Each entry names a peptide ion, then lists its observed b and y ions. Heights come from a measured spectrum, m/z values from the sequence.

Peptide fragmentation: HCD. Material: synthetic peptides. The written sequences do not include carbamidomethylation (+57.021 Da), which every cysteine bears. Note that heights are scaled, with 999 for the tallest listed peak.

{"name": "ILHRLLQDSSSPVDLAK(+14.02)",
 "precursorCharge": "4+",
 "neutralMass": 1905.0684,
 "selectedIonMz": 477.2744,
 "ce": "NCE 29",
 "mz_values": [161.128, 173.128, 227.175, 232.166, 328.703, 345.250, 364.234, 373.755, 437.785, 460.277, 495.298, 520.335, 538.814, 559.345, 560.641, 582.330, 625.846, 633.419, 656.398, 743.430, 746.504, 874.562, 989.589, 1076.621],
 "intensity_values": [130, 10, 50, 160, 470, 310, 40, 30, 110, 999, 280, 40, 300, 340, 10, 160, 190, 30, 380, 30, 90, 40, 10, 20],
 "label": ["y1+", "y3++", "b2+", "y2+", "y6++", "y3+", "b3+", "b6++", "b7++", "y4+", "b8++", "b4+", "b9++", "y5+", "y15+++", "b10++", "b11++", "b5+", "y6+", "y7+", "b6+", "b7+", "b8+", "b9+"]}

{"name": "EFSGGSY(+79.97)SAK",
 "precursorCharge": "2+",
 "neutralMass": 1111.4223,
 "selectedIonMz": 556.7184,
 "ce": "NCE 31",
 "mz_values": [147.113, 218.150, 277.118, 305.182, 346.636, 375.147, 418.663, 492.197, 548.212, 635.244, 692.265, 749.287, 836.319, 983.387],
 "intensity_values": [90, 50, 140, 130, 80, 90, 220, 30, 180, 290, 609, 769, 999, 20],
 "label": ["y1+", "y2+", "b2+", "y3+", "y6++", "y7++", "y8++", "y9++", "y4+", "y5+", "y6+", "y7+", "y8+", "y9+"]}

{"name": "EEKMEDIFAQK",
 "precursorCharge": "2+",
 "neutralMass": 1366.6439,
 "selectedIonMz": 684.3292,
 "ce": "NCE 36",
 "mz_values": [147.113, 259.092, 275.171, 346.208, 387.187, 493.277, 518.228, 555.287, 606.361, 647.271, 721.388, 762.297, 850.430, 875.382, 981.471, 1022.450, 1109.566],
 "intensity_values": [904, 178, 476, 999, 48, 749, 214, 238, 511, 71, 321, 95, 678, 202, 939, 59, 202],
 "label": ["y1+", "b2+", "y2+", "y3+", "b3+", "y4+", "b4+", "y9++", "y5+", "b5+", "y6+", "b6+", "y7+", "b7+", "y8+", "b8+", "y9+"]}

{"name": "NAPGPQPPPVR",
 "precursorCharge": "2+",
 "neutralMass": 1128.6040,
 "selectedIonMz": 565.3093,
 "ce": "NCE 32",
 "mz_values": [175.119, 186.087, 283.140, 283.176, 371.240, 395.732, 424.243, 468.293, 472.769, 508.288, 565.346, 693.404, 790.457, 847.478, 944.531],
 "intensity_values": [70, 60, 70, 50, 20, 190, 50, 90, 879, 40, 999, 40, 110, 200, 290],
 "label": ["y1+", "b2+", "b3+", "y5++", "y3+", "y7++", "y8++", "y4+", "y9++", "y10++", "y5+", "y6+", "y7+", "y8+", "y9+"]}

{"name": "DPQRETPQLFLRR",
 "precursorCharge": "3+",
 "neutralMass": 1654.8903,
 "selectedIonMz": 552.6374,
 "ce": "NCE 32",
 "mz_values": [175.119, 515.811, 580.333],
 "intensity_values": [999, 999, 500],
 "label": ["y1+", "y8++", "y9++"]}

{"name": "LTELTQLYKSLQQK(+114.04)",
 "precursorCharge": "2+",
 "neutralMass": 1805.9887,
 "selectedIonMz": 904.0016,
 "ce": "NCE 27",
 "mz_values": [215.139, 261.156, 344.182, 389.214, 457.266, 517.273, 558.313, 630.357, 675.872, 686.372, 717.389, 732.414, 773.927, 796.936, 799.456, 845.484, 962.519, 1008.547, 1090.614, 1121.631, 1177.646, 1249.690, 1290.730, 1350.738, 1418.789, 1463.822, 1546.848],
 "intensity_values": [200, 989, 480, 579, 200, 210, 190, 130, 120, 290, 360, 140, 90, 260, 370, 649, 240, 999, 90, 639, 130, 410, 280, 589, 420, 140, 240],
 "label": ["b2+", "y1+", "b3+", "y2+", "b4+", "y3+", "b5+", "y4+", "y10++", "b6+", "y5+", "y11++", "b13++", "y12++", "b7+", "y6+", "b8+", "y7+", "b9+", "y8+", "b10+", "y9+", "b11+", "y10+", "b12+", "y11+", "b13+"]}

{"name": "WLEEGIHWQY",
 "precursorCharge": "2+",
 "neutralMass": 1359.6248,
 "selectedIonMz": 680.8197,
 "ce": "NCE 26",
 "mz_values": [182.081, 300.171, 310.140, 429.213, 496.219, 526.253, 531.238, 558.256, 587.780, 590.283, 615.277, 633.278, 728.361, 746.362, 803.383, 865.420, 932.426, 1051.500, 1061.469, 1174.553, 1179.558],
 "intensity_values": [110, 509, 60, 130, 70, 40, 10, 60, 20, 150, 30, 240, 30, 40, 240, 90, 260, 70, 999, 280, 50],
 "label": ["y1+", "b2+", "y2+", "b3+", "y3+", "b8++", "y8++", "b4+", "y9++", "b9++", "b5+", "y4+", "b6+", "y5+", "y6+", "b7+", "y7+", "b8+", "y8+", "y9+", "b9+"]}

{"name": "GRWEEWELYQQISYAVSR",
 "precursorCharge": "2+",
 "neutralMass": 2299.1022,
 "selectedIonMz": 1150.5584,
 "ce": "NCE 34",
 "mz_values": [175.119, 214.130, 262.151, 432.257, 529.252, 658.294, 682.352, 795.436, 923.495, 973.416, 1051.553, 1086.500, 1214.616, 1249.564, 1327.700, 1377.622, 1456.743, 1642.822, 1771.865],
 "intensity_values": [999, 749, 500, 250, 500, 749, 749, 250, 500, 749, 500, 749, 749, 500, 999, 500, 500, 749, 250],
 "label": ["y1+", "b2+", "y2+", "y4+", "b4+", "b5+", "y6+", "y7+", "y8+", "b7+", "y9+", "b8+", "y10+", "b9+", "y11+", "b10+", "y12+", "y13+", "y14+"]}

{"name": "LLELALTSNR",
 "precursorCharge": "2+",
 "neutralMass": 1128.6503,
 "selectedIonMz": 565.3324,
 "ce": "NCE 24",
 "mz_values": [175.119, 227.175, 289.162, 356.218, 376.194, 387.727, 452.248, 469.302, 477.242, 508.790, 540.339, 590.326, 653.423, 661.363, 754.471, 774.447, 903.489, 1016.573],
 "intensity_values": [20, 749, 70, 609, 280, 10, 100, 180, 609, 60, 280, 769, 100, 909, 40, 569, 999, 80],
 "label": ["y1+", "b2+", "y2+", "b3+", "y3+", "y7++", "y8++", "b4+", "y4+", "y9++", "b5+", "y5+", "b6+", "y6+", "b7+", "y7+", "y8+", "y9+"]}

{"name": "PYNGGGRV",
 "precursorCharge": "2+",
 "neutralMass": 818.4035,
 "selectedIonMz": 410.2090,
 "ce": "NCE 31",
 "mz_values": [261.123, 375.166, 388.230, 445.252, 559.295, 722.358],
 "intensity_values": [130, 30, 30, 270, 999, 809],
 "label": ["b2+", "b3+", "y4+", "y5+", "y6+", "y7+"]}

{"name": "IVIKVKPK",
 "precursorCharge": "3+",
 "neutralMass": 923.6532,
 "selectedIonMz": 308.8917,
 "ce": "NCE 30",
 "mz_values": [147.113, 213.160, 244.166, 300.216, 341.255, 356.758, 372.261, 406.292, 471.329, 599.424, 712.508],
 "intensity_values": [70, 180, 979, 240, 100, 240, 350, 130, 569, 999, 130],
 "label": ["y1+", "b2+", "y2+", "y5++", "b6++", "y6++", "y3+", "y7++", "y4+", "y5+", "y6+"]}